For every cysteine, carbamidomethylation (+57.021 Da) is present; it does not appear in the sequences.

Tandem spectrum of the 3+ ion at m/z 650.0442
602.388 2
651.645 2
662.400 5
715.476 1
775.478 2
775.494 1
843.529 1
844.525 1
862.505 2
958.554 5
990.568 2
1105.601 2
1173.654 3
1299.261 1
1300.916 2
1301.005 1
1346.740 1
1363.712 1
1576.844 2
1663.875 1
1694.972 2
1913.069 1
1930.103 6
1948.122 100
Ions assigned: [(1948.12, "prec"), (958.55, "y7"), (662.40, "b6"), (1173.65, "y9"), (990.57, "b9"), (775.48, "b7"), (602.39, "y4"), (1105.60, "b10"), (862.51, "b8"), (1694.97, "y14"), (1346.74, "b12"), (843.53, "y6"), (715.48, "y5")]
First choice: PRPPTLLSQDQIK[hydroxyisobutyryl]QIK
Match probability: 90%
PTMs: hydroxyisobutyrylation on K13 | Bonds covered: 8 of 15 | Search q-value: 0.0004 | Protein match: Eukaryotic translation initiation factor 3 subunit B (Eif3b, Q8JZQ9) | Species: Mus musculus | Neutral mass: 1947.111 Da | Stretches of unproven order: P1-R2, P3-L6, K13-K16

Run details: Sampled organism(s): Mus musculus. Conditions of this sample: material: kidney. Protease used: trypsin. Instrument | timsTOF Pro. Peaks come from MaxQuant's processed lists, in which most multiply charged fragments are given as 1+.